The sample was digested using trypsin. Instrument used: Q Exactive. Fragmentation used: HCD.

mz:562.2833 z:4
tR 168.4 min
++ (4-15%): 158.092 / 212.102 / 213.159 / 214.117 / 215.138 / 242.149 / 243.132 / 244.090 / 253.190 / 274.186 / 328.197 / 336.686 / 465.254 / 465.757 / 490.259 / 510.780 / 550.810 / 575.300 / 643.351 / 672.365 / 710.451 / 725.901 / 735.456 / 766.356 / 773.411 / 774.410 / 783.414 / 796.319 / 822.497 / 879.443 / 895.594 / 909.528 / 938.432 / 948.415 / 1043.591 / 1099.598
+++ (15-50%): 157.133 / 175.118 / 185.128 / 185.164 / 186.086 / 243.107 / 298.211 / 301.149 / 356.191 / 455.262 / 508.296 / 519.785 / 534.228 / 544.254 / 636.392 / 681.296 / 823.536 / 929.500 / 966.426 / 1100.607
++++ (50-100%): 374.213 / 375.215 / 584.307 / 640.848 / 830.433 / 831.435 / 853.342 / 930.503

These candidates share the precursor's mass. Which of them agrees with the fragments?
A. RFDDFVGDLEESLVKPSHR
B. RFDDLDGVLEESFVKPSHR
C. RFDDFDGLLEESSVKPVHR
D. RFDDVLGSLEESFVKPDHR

C, i.e. RFDDFDGLLEESSVKPVHR. How many b and y ions does each candidate match? 4 for A, 2 for B, 17 for C and 2 for D.

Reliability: 99%
Identified fragments: 158.092: y1-NH3 | 175.118: y1 | 455.262: y8^2 | 508.296: y4 | 510.780: y9-H2O^2 | 519.785: y9^2 | 534.228: b4 | 575.300: y10-H2O^2 | 584.307: y10^2 | 636.392: y5 | 640.848: y11^2 | 681.296: b5 | 725.901: y13^2 | 735.456: y6 | 774.410: y14-H2O^2 | 783.414: y14^2 | 796.319: b6 | 822.497: y7 | 853.342: b7 | 909.528: y8 | 938.432: a8 | 948.415: b8-H2O | 966.426: b8